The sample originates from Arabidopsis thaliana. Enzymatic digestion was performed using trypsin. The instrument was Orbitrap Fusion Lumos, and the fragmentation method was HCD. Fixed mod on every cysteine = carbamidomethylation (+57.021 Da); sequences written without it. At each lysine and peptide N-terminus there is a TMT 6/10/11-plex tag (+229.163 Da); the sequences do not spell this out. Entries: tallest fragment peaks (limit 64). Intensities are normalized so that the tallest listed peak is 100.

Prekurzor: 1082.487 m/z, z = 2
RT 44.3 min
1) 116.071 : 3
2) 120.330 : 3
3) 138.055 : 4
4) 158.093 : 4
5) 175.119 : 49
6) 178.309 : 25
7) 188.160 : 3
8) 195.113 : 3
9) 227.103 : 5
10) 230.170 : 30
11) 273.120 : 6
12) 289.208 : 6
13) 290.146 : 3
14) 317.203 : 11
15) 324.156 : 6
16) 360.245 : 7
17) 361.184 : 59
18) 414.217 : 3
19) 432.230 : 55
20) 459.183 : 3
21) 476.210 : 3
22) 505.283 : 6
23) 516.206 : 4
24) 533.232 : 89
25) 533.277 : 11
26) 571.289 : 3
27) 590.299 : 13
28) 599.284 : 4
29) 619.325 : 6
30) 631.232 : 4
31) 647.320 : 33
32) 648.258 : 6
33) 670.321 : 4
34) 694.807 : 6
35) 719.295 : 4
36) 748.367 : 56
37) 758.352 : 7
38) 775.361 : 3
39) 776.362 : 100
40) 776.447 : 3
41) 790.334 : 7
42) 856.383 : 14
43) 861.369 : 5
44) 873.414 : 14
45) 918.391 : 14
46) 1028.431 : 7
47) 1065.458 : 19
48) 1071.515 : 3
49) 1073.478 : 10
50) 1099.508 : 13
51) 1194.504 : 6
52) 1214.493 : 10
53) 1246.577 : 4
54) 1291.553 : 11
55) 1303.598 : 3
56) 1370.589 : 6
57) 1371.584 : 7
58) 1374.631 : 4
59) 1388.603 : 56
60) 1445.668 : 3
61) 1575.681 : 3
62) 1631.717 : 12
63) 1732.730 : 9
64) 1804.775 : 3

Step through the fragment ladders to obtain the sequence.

The neutral mass is 2162.959 Da for the 2+ precursor at m/z 1082.487.

y series, C-terminal residue first, counted from water plus a proton (19.018):
y1 175.119: +156.101 = R
y2 290.146: +115.027 = D
y3 361.184: +71.038 = A
y4 476.210: +115.026 = D
y5 533.232: +57.022 = G
y6 648.258: +115.026 = D
y7 719.295: +71.037 = A
y8 790.334: +71.039 = A
y9 861.369: +71.035 = A
y10 918.391: +57.022 = G
y11 1065.458: +147.067 = F
y12 1194.504: +129.046 = E
y13 1291.553: +97.049 = P
y14 1388.603: +97.050 = P
y(n) 1732.730: +344.127 = a gap that this step does not resolve
Last y ion to MH+: 431.24 = a gap that could be A + M, or D + S, after taking off the terminal +229.16

With a proton (1.007) as the starting point, the b ladder from the N-terminus reads:
b1 317.203: +316.196 = S with the terminal +229.16
b2 432.230: +115.027 = D
b3 533.277: +101.047 = T
b4 590.299: +57.022 = G
b5 647.320: +57.021 = G
b6 776.362: +129.042 = E
b7 873.414: +97.052 = P
b9 1099.508: +226.094 = a gap that could be E + P
b10 1246.577: +147.069 = F
b11 1303.598: +57.021 = G
b12 1374.631: +71.033 = A
b13 1445.668: +71.037 = A

So the match is SDTGGEPPEFGAAADGDADR, and its mass works out to 2162.956 Da.

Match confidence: confident
Fragment assignments: {"y1-NH3": 158.093, "y1": 175.119, "int(PP)": 195.113, "int(EP)": 227.103, "cleaved tag": 230.170, "y2-NH3": 273.120, "a1": 289.208, "y2": 290.146, "b1": 317.203, "int(EPP)": 324.156, "y3": 361.184, "b2-H2O": 414.217, "b2": 432.230, "y4-NH3": 459.183, "y4": 476.210, "a3": 505.283, "y5-NH3": 516.206, "y5": 533.232, "b3": 533.277, "b4": 590.299, "int(PPEFGA)": 599.284, "a5": 619.325, "y6-NH3": 631.232, "b5": 647.320, "y6": 648.258, "y14++": 694.807, "y7": 719.295, "a6": 748.367, "b6-H2O": 758.352, "b6": 776.362, "y8": 790.334, "y9": 861.369, "b7": 873.414, "y10": 918.391, "y11": 1065.458, "a9": 1071.515, "precursor-H2O++": 1073.478, "b9": 1099.508, "y12": 1194.504, "b10": 1246.577, "y13": 1291.553, "b11": 1303.598, "y14-H2O": 1370.589, "y14-NH3": 1371.584, "b12": 1374.631, "y14": 1388.603, "b13": 1445.668, "y18": 1732.730}